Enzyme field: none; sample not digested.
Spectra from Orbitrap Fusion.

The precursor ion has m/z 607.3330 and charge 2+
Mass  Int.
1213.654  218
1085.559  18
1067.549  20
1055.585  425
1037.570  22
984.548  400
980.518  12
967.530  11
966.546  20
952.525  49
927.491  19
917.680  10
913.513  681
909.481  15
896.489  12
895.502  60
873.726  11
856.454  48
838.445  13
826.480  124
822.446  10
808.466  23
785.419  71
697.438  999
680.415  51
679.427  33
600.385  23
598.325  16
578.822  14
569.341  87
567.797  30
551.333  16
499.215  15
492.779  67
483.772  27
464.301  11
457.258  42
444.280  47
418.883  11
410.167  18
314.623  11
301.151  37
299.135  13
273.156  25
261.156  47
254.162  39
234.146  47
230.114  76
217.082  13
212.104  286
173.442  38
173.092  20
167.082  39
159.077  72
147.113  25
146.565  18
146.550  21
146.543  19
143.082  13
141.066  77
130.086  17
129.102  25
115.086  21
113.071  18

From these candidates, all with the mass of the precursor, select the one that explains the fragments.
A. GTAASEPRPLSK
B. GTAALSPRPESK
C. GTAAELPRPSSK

A fits best. Count of matched b and y ions: 17 for A, 14 for B and 13 for C.

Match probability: 0.99
Peak identities:
147.113	y1
234.146	y2
444.280	y4
600.385	y5
697.438	y6
826.480	y7
913.513	y8
457.258	y8 2+
984.548	y9
492.779	y9 2+
1055.585	y10
578.822	y11 2+
159.077	b2
230.114	b3
301.151	b4
980.518	b10
1067.549	b11
129.102	y1-H2O
130.086	y1-NH3
679.427	y6-H2O
680.415	y6-NH3
808.466	y7-H2O
895.502	y8-H2O
896.489	y8-NH3
966.546	y9-H2O
967.530	y9-NH3
483.772	y9-H2O 2+
1037.570	y10-H2O
141.066	b2-H2O
212.104	b3-H2O
499.215	b6-H2O
273.156	a4
952.525	a10
598.325	parent-H2O 2+
1213.654	parent
115.086	int AA-CO
143.082	int AA
173.092	int TA
217.082	int SE
254.162	int PR
464.301	int PRPL
551.333	int PRPLS